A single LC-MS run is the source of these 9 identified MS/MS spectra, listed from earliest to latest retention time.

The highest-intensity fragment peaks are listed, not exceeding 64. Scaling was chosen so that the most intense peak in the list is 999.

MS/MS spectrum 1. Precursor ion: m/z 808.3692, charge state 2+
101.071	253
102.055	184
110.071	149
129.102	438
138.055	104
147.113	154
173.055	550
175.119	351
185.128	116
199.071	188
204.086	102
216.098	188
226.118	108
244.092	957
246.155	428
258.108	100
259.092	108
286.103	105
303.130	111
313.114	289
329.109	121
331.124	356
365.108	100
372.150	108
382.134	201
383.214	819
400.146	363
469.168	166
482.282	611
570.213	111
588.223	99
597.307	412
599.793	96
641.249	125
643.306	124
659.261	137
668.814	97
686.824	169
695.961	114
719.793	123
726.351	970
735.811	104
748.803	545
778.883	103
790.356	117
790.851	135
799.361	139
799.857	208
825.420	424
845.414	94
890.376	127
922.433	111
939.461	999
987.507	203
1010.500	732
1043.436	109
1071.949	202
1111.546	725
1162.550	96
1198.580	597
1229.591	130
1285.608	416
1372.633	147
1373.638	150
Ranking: {"DGASSSTANVEDVHAR": "99%"}
Chemical formula: C63H102N22O28 | Theoretical neutral mass: 1614.7234 Da | Matched intensity: 71% | Backbone bonds with an ion: 14 of 15
Ion assignments: y8+ = 939.46 | y6+ = 726.35 | b3+ = 244.09 | y3+ = 383.21 | y9+ = 1010.50 | y10+ = 1111.55 | y4+ = 482.28 | y11+ = 1198.58 | b2+ = 173.06 | y2+ = 246.16 | y7+ = 825.42 | y12+ = 1285.61 | y5+ = 597.31 | b5-H2O+ = 400.15 | b4+ = 331.12 | y1+ = 175.12 | b4-H2O+ = 313.11 | parent-NH3++ = 799.86 | a3+ = 216.10 | imm E = 102.06 | y13++ = 686.82 | y13+ isotope = 1373.64 | imm H = 110.07 | y13+ = 1372.63 | parent-H2O++ = 799.36 | b8-H2O+ = 659.26 | b10+ = 890.38 | y12++ = 643.31 | y8-NH3+ = 922.43 | a4+ = 303.13 | b7-H2O+ = 588.22 | y11++ = 599.79

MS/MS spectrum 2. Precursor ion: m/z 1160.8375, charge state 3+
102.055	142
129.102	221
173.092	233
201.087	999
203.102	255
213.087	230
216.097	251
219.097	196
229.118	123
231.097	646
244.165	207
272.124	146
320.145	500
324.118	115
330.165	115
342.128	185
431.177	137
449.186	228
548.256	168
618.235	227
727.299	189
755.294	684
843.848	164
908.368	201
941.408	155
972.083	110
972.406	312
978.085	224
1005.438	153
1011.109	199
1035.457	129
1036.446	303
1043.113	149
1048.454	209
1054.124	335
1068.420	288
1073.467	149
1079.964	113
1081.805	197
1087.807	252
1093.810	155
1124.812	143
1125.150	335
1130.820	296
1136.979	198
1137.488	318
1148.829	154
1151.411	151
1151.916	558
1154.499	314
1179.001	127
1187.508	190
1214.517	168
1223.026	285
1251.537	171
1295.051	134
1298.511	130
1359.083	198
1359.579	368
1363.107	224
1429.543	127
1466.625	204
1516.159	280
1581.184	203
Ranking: {"AEASSGDHPTDTEMKEEQKSNTAGSQSQVETEA at M+1": "90%"}
Chemical formula: C137H219N41O63S | Theoretical neutral mass: 3478.4914 Da | Matched intensity: 69% | Backbone bonds with an ion: 22 of 32
Ion assignments: b2+ = 201.09 | b8+ = 755.29 | int. TE = 231.10 | y3+ = 320.15 | b26++ isotope = 1359.58 | b21++ isotope = 1137.49 | parent-H2O+++ = 1154.50 | b18++ = 972.41 | b19++ = 1036.45 | b11+ = 1068.42 | b23++ = 1223.03 | b29++ = 1516.16 | int. TE-CO = 203.10 | int. NT = 216.10 | a2+ = 173.09 | int. TE-H2O = 213.09 | y4+ = 449.19 | b7+ = 618.24 | y25++ = 1363.11 | b28++ = 1466.63 | b17++ = 908.37 | b21++ = 1136.98 | b26++ = 1359.08 | y2+ = 219.10 | b22++ = 1187.51 | a8+ = 727.30 | b24++ = 1251.54 | y5+ = 548.26 | b23-NH3++ = 1214.52 | b16++ = 843.85 | y31+++ = 1093.81 | b3+ = 272.12 | imm E = 102.06 | y4-H2O+ = 431.18 | b25++ = 1295.05 | b13+ = 1298.51 | y10+ = 1035.46 | b14+ = 1429.54 | b22-NH3++ = 1179.00 | int. VE = 229.12 | int. VET = 330.17 | b20++ = 1079.96

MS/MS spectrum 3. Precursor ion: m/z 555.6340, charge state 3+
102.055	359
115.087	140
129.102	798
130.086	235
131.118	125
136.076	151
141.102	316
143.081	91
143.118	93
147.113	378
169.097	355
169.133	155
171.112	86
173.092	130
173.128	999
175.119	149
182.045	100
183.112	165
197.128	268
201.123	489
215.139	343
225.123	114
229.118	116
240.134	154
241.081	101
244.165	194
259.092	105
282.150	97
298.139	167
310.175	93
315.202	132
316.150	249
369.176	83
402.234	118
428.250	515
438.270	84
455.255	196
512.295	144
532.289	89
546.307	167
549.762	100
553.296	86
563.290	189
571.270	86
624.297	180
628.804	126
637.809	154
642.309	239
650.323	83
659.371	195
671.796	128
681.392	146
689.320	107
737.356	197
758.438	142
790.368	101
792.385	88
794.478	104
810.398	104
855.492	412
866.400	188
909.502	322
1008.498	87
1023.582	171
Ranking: {"APAETATPAPVEKSPAK": "99%"}
Chemical formula: C73H121N19O25 | Theoretical neutral mass: 1663.8781 Da | Matched intensity: 51% | Backbone bonds with an ion: 10 of 16
Ion assignments: y1-H2O+ = 129.10 | y8++ = 428.25 | y2-NH3+ = 201.12 | y8+ = 855.49 | y1+ = 147.11 | imm E = 102.06 | b2+ = 169.10 | y9-NH3+ = 909.50 | a2+ = 141.10 | b7+ = 642.31 | y1-NH3+ = 130.09 | y9-NH3++ = 455.26 | y6+ = 659.37 | b7-H2O+ = 624.30 | y10+ = 1023.58 | int. PAE = 298.14 | b3+ = 240.13 | y10++ = 512.30 | y7+ = 758.44 | y3+ = 315.20 | y4+ = 402.23 | b9+ = 810.40 | b9-H2O+ = 792.39 | int. PAETAT = 571.27 | b4+ = 369.18

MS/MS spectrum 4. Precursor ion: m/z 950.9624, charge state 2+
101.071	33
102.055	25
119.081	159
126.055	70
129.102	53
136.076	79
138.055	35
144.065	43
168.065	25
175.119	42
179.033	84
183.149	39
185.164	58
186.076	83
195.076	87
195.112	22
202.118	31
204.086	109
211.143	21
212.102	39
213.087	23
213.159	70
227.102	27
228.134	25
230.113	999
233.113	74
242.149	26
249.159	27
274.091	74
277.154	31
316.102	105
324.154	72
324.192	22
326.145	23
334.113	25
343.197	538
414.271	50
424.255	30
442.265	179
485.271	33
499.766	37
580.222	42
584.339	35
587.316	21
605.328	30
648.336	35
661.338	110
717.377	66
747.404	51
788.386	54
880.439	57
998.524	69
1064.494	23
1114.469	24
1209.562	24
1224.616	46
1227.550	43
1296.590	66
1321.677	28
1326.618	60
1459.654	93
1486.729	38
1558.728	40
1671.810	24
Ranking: {"TQIVYSDDVYKENLVD": "99%"}
Chemical formula: C84H129N19O31 | Theoretical neutral mass: 1899.9102 Da | Matched intensity: 58% | Backbone bonds with an ion: 8 of 15
Ion assignments: b2+ = 230.11 | b3+ = 343.20 | b4+ = 442.27 | y12+ = 1459.65 | imm Y = 136.08 | y2+ = 233.11 | int. IV = 213.16 | y6+ = 717.38 | y11+ = 1296.59 | int. IV-CO = 185.16 | y7+ = 880.44 | a4+ = 414.27 | y13+ = 1558.73 | b2-H2O+ = 212.10 | int. KENL = 485.27 | imm Q = 101.07 | a2+ = 202.12 | b5+ = 605.33 | b4-H2O+ = 424.26 | int. QI = 242.15 | int. NL = 228.13 | imm E = 102.06 | y10+ = 1209.56 | y14+ = 1671.81 | b2-NH3+ = 213.09 | b5-H2O+ = 587.32

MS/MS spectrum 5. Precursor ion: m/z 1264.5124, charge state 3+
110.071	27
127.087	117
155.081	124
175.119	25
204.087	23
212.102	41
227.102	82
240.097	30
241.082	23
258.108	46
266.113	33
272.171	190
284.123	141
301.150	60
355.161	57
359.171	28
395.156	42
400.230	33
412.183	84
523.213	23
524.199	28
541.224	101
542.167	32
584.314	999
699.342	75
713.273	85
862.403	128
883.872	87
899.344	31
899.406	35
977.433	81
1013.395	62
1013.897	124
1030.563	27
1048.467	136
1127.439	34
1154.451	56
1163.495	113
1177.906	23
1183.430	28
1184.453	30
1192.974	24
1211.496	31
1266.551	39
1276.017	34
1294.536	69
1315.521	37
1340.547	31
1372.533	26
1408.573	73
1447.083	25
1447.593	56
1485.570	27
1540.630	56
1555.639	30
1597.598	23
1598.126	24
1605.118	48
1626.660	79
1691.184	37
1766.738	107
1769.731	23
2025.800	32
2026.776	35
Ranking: {"GPEQEGDWSQQELHC(cam)EDPNFNMDADYDPSQPR": "99%"}
Chemical formula: C158H223N45O61S2 | Theoretical neutral mass: 3790.5172 Da | Matched intensity: 82% | Backbone bonds with an ion: 20 of 31
Ion assignments: y5+ = 584.31 | y2+ = 272.17 | b3+ = 284.12 | y9+ = 1048.47 | y7+ = 862.40 | b2+ = 155.08 | b17++ isotope = 1013.90 | a2+ = 127.09 | y10+ = 1163.50 | y15+ = 1766.74 | b5+ = 541.22 | y15++ = 883.87 | b7+ = 713.27 | b4+ = 412.18 | int. PE = 227.10 | y8+ = 977.43 | y6+ = 699.34 | y12+ = 1408.57 | y11+ = 1294.54 | b17++ = 1013.40 | int. PEQ = 355.16 | y19++ = 1154.45 | y24++ isotope = 1447.59 | int. EQ = 258.11 | b4-NH3+ = 395.16 | int. PN = 212.10 | y3+ = 400.23 | b3-H2O+ = 266.11 | int. HC(cam)ED = 542.17 | b17+ = 2025.80 | b8+ = 899.34 | y13+ = 1555.64 | int. EQ-H2O = 240.10 | b5-NH3+ = 524.20 | int. PNF = 359.17 | imm H = 110.07 | b23++ = 1372.53 | y24++ = 1447.08 | y1+ = 175.12 | b5-H2O+ = 523.21

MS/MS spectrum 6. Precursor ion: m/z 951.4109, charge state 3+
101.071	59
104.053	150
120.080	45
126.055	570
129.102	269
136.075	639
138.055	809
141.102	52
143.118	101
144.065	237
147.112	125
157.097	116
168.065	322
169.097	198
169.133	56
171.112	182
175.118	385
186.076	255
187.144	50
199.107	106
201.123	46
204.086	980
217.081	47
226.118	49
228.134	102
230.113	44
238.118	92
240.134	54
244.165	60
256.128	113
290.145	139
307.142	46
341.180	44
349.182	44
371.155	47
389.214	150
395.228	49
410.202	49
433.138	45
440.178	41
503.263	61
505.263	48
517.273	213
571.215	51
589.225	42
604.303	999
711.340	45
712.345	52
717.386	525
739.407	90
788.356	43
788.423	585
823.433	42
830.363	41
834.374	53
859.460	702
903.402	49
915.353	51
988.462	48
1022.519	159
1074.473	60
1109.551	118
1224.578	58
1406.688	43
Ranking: {"GVMN(deam)GEYYQESNGPTDSYAAISQVDR": "99%"}
Chemical formula: C120H178N32O47S | Theoretical neutral mass: 2851.2243 Da | Matched intensity: 56% | Backbone bonds with an ion: 14 of 25
Ion assignments: y5+ = 604.30 | y8+ = 859.46 | imm Y = 136.08 | y7+ = 788.42 | y6+ = 717.39 | y1+ = 175.12 | a2+ = 129.10 | y4+ = 517.27 | int. PT-CO = 171.11 | y9+ = 1022.52 | y3+ = 389.21 | imm M = 104.05 | y2+ = 290.15 | y10+ = 1109.55 | b2+ = 157.10 | int. GPT = 256.13 | int. PT = 199.11 | int. QV = 228.13 | int. GPT-H2O = 238.12 | imm Q = 101.07 | y11+ = 1224.58 | b6-H2O+ = 571.22 | b8+ = 915.35 | int. GPTD = 371.16 | int. ES = 217.08 | int. IS = 201.12 | int. MN(deam)GE = 433.14 | b6+ = 589.23

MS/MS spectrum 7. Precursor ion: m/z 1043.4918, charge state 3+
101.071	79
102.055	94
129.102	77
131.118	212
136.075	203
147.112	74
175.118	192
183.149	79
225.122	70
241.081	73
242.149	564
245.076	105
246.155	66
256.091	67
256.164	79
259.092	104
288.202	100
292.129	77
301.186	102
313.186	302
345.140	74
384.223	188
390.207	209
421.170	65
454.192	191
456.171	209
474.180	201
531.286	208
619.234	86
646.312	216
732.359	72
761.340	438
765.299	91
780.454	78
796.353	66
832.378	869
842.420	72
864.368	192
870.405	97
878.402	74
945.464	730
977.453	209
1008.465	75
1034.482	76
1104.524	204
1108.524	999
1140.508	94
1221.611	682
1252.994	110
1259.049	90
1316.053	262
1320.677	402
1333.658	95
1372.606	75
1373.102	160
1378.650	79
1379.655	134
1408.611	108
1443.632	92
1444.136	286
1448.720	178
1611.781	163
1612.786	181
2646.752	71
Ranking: {"(carb)-MKTHNTC(cam)KAEGSEYQVLYIADDNEIR": "90%"}
Chemical formula: C131H206N38O47S2 | Theoretical neutral mass: 3127.4339 Da | Matched intensity: 47% | Backbone bonds with an ion: 11 of 25
Ion assignments: y9+ = 1108.52 | y7+ = 832.38 | y8+ = 945.46 | y10+ = 1221.61 | y6+ = 761.34 | y11+ = 1320.68 | y5+ = 646.31 | y4+ = 531.29 | imm Y = 136.08 | y1+ = 175.12 | y12+ = 1448.72 | y2+ = 288.20 | imm E = 102.06 | imm Q = 101.07 | int. YQ = 292.13 | y18-NH3++ = 1034.48 | int. AEGS = 345.14 | int. EYQ = 421.17

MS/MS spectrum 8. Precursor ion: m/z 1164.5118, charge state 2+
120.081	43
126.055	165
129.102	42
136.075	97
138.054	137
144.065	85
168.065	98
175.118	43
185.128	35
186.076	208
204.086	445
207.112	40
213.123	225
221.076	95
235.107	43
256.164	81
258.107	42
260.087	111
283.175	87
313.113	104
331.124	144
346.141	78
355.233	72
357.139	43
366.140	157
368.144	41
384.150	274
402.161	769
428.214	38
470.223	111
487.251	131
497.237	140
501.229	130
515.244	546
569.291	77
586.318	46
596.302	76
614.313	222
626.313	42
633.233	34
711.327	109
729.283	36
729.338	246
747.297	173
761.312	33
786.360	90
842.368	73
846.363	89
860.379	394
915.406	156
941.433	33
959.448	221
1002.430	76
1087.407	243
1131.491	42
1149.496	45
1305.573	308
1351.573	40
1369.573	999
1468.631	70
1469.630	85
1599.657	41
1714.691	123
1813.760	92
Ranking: {"SGDAAIVDMVPGKPM(ox)C(cam)VESFSD": "99%"}
Chemical formula: C97H154N24O36S3 | Theoretical neutral mass: 2327.0120 Da | Matched intensity: 67% | Backbone bonds with an ion: 11 of 21
Ion assignments: y12+ = 1369.57 | b5+ = 402.16 | b6+ = 515.24 | b9+ = 860.38 | y12-CH4SO+ = 1305.57 | b5-H2O+ = 384.15 | b8+ = 729.34 | y9+ = 1087.41 | b7+ = 614.31 | b10+ = 959.45 | b4+ = 331.12 | b6-H2O+ = 497.24 | a6+ = 487.25 | b3+ = 260.09 | b8-H2O+ = 711.33 | b4-H2O+ = 313.11 | y2+ = 221.08 | y16+ = 1813.76 | int. PGK = 283.18 | y13+ isotope = 1469.63 | int. AAI = 256.16 | int. VDM = 346.14 | b7-H2O+ = 596.30 | b9-H2O+ = 842.37 | int. AAIV = 355.23 | y13+ = 1468.63 | a7+ = 586.32 | imm F = 120.08 | int. SF = 235.11 | int. DAA = 258.11 | y3+ = 368.14 | y12-H2O+ = 1351.57 | int. SF-CO = 207.11 | int. AI = 185.13 | int. PM(ox)C(cam)VE = 633.23 | b10-H2O+ = 941.43

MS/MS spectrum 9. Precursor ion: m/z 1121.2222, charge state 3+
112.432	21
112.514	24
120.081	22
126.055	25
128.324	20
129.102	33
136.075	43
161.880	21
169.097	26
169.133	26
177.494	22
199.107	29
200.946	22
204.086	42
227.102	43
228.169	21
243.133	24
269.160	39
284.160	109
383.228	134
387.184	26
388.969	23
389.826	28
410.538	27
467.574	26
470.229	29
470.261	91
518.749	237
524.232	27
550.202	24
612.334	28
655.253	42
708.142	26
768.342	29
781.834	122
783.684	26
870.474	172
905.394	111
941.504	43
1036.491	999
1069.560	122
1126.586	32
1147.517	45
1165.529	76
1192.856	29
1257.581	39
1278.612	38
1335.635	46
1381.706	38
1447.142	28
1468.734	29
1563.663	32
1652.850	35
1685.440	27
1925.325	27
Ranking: {"SPVVSPFGVAQGPSASALSAESGLEPPDDTELHI": "99%"}
Chemical formula: C147H229N37O53 | Theoretical neutral mass: 3360.6361 Da | Matched intensity: 72% | Backbone bonds with an ion: 17 of 33
Ion assignments: y9+ = 1036.49 | y9++ = 518.75 | b9+ = 870.47 | b4+ = 383.23 | b11+ = 1069.56 | b3+ = 284.16 | b5+ = 470.26 | y10+ = 1165.53 | y12+ = 1335.64 | y10-H2O+ = 1147.52 | b10+ = 941.50 | int. EP = 227.10 | int. PPDDTE = 655.25 | y2+ = 269.16 | b15+ = 1381.71 | y11+ = 1278.61 | b18+ = 1652.85 | b12+ = 1126.59 | y8++ = 470.23 | int. EP-CO = 199.11 | b16+ = 1468.73 | y5+ = 612.33 | int. ESGL = 387.18 | int. LE = 243.13 | imm F = 120.08

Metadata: Species sampled: Homo sapiens. Cell proteome digests analysed on a Q Exactive Plus, either as one unfractionated run or after strong cation exchange (SCX) peptide fractionation. Sample conditions: method: strong cation exchange fractionation; extract: strong cation exchange peptide fraction; fraction: SCX fraction 3. Fragmented using HCD.